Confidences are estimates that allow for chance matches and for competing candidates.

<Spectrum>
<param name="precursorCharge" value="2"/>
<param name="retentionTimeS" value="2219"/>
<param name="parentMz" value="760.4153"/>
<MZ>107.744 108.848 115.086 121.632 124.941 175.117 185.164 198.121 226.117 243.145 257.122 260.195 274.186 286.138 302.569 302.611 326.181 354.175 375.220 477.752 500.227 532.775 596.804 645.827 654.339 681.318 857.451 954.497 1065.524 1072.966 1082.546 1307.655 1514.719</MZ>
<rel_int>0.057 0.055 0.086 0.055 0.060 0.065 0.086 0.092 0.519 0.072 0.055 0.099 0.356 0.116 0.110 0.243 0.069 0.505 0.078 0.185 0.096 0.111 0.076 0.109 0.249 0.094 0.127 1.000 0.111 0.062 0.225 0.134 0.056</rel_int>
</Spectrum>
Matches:
- IVPQQPPNSGLDVR 90%
Chemical formula: C66H110N20O21; Theoretical neutral mass: 1518.8154 Da; Backbone bonds with an ion: 6 of 13; Source protein: Mannitol-1-phosphate 5-dehydrogenase (ASPBRDRAFT_117349, A0A1L9UX80); Location: 162-175
Fragment annotation:
175.117	y1+ +R
274.186	y2+ +V
857.451	y8+
954.497	y9+ +P
477.752	y9++
1082.546	y10+ +Q
1307.655	y12+ +PQ
654.339	y12++
1065.524	y10-NH3+
532.775	y10-H2O++
596.804	y11-H2O++
645.827	y12-NH3++
185.164	a2+
198.121	int(PQ-CO)
226.117	int(PQ)
257.122	int(QQ)
286.138	int(GLD)
354.175	int(PQQ)

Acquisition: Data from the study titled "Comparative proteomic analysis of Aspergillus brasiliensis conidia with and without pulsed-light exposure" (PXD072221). Organism(s): Aspergillus brasiliensis CBS 101740. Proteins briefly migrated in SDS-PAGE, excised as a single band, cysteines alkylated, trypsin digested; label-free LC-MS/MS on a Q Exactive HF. Conditions of this sample: strain: CBS 101740; material: conidia; treatment: untreated control; dose: 0 J/cm2. Proteolysis was carried out with trypsin. The experiment used Q Exactive HF as its mass spectrometer.